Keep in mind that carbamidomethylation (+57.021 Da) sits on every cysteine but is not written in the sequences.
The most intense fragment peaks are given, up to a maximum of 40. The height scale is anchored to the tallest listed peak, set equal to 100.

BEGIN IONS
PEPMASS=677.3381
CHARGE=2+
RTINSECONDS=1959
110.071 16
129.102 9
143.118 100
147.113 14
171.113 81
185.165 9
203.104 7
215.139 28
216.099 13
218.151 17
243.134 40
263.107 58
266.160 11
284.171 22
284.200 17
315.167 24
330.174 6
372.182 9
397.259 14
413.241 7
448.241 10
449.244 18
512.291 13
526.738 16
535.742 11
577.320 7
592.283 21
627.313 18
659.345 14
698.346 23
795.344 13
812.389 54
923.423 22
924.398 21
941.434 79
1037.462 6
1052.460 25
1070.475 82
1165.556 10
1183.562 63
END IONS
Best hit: AVLEENADDLHK
Estimated probability: 99%
Bond coverage: 10 of 11
Source protein: Lysoplasmalogenase isoform X1 (tmem86b, A0AC58IZM4)
Taxon: Danio rerio
Matched peaks: 110.071 -> immonium H; 129.102 -> y1-18; 143.118 -> a2; 147.113 -> y1; 171.113 -> b2; 215.139 -> internal LE-28; 243.134 -> internal LE; 266.160 -> y2-18; 284.171 -> y2; 284.200 -> b3; 397.259 -> y3; 413.241 -> b4; 512.291 -> y4; 526.738 -> y9-18^2+; 535.742 -> y9^2+; 592.283 -> y10^2+; 627.313 -> y5; 698.346 -> y6; 812.389 -> y7; 923.423 -> y8-18; 924.398 -> y8-17; 941.434 -> y8; 1052.460 -> y9-18; 1070.475 -> y9; 1165.556 -> y10-18; 1183.562 -> y10

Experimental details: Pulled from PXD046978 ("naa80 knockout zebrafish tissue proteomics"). The sample derives from Danio rerio. The proteins were cleaved with trypsin. Mass spectrometer Orbitrap Exploris 480, fragmentation HCD.